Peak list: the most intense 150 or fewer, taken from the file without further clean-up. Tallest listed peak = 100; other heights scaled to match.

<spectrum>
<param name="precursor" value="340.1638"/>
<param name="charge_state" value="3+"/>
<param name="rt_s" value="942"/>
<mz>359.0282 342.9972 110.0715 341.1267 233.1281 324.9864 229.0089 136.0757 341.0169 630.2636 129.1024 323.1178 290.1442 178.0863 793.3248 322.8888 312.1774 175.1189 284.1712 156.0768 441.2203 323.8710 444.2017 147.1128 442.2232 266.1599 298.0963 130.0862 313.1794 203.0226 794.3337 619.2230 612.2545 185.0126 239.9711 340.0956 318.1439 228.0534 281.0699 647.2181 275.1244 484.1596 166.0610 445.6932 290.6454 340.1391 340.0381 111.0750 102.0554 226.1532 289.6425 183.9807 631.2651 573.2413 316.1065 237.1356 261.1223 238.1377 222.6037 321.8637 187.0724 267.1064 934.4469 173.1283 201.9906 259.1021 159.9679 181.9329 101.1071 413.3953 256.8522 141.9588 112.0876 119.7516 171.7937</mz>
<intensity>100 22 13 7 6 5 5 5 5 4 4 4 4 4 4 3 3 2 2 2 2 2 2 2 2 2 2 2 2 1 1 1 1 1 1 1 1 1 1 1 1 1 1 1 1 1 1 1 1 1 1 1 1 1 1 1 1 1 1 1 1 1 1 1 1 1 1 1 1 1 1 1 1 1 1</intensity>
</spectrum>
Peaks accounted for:
- 101.1071: a1
- 102.0554: imm(E)
- 110.0715: imm(H)
- 111.0750: imm(H) isotope
- 129.1024: y1-H2O
- 130.0862: y1-NH3
- 136.0757: imm(Y)
- 147.1128: y1
- 222.6037: y3(2+)
- 226.1532: b2
- 266.1599: y2-H2O
- 284.1712: y2
- 444.2017: y3
- 445.6932: y7(2+)
- 573.2413: y4
- 612.2545: y5-H2O
- 630.2636: y5
- 631.2651: y5 isotope
- 793.3248: y6
- 794.3337: y6 isotope
Leading candidate: KPYGEC(cam)HK
How sure: 0.95
Other contenders: none in contention
Modified residues: carbamidomethylation on C6
Theoretical neutral mass: 1017.4702 Da
Precursor error: -0.6 ppm
Matched intensity: 19%
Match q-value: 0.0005
Protein match: Proline-rich extensin-like family protein (AXX17_At2g40630, A0A178VNN8)
Species: Arabidopsis thaliana
Neutral mass: 1017.470 Da
Order taken from the database: none

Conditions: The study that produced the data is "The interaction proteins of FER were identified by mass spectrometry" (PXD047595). Taxonomy: Arabidopsis thaliana. Conditions of this sample: genotype: FER-GFP transgenic; treatment: FER-GFP pull-down. For digestion, trypsin was used. The instrument was Q Exactive Plus, and the fragmentation method was HCD.